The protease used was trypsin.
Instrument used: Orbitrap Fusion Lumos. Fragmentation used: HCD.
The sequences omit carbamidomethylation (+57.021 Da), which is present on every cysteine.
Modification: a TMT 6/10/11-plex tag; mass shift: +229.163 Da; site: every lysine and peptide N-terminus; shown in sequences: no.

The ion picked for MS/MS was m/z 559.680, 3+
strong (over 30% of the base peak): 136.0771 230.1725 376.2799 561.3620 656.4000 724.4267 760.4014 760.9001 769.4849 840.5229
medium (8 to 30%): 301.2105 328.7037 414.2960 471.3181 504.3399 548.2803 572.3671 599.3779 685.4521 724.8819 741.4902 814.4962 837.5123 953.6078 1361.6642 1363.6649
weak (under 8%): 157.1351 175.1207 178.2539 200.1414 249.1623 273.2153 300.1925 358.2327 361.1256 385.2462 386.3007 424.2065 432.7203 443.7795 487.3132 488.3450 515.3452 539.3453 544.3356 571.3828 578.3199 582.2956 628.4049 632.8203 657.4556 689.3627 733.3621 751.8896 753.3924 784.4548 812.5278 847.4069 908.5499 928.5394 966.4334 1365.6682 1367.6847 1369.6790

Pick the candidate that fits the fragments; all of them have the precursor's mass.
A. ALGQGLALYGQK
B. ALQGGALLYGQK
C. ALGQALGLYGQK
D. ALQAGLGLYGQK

Best fit: A

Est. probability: 99%
Assignments:
656.4000  b5
561.3620  y3
840.5229  b7
769.4849  b6
724.4267  y4
136.0771  immonium Y
230.1725  whole tag
376.2799  y1
599.3779  b4
301.2105  b1
504.3399  y2
414.2960  b2
741.4902  a6
471.3181  b3
953.6078  b8
837.5123  y5
273.2153  a1
544.3356  y3-NH3
812.5278  a7
487.3132  y2-NH3
908.5499  y6
571.3828  a4
386.3007  a2
628.4049  a5